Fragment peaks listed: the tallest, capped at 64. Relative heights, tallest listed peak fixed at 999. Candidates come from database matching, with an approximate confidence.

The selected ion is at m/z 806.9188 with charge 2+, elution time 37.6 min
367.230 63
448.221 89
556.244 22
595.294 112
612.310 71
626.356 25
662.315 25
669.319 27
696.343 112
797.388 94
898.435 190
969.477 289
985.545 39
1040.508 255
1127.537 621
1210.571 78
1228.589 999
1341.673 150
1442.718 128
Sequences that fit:
  GITITSAATTTFWDK, probability 99%
PTMs: none; Molecular formula: C73H113N17O24; Calculated monoisotopic mass: 1611.8144 Da; Matched intensity: 93%; Stretches of unproven order: G1-I2, W13-K15
Fragment assignments: 448.221 (y3), 595.294 (y4), 696.343 (y5), 797.388 (y6), 898.435 (y7), 969.477 (y8), 1040.508 (y9), 1127.537 (y10), 1228.589 (y11), 1341.673 (y12), 1442.718 (y13), 1210.571 (y11-H2O), 626.356 (b7-H2O)

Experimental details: Biological source: Arabidopsis thaliana. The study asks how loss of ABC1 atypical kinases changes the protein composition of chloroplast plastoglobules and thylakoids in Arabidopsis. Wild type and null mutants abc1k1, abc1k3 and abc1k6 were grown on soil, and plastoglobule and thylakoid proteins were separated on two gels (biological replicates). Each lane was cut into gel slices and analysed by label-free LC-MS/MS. Conditions of this sample: strain: Col-0; time: 2.5 weeks growth; medium: soil, 16 hour photoperiod. Cleaved with trypsin. The instrument was Q Exactive.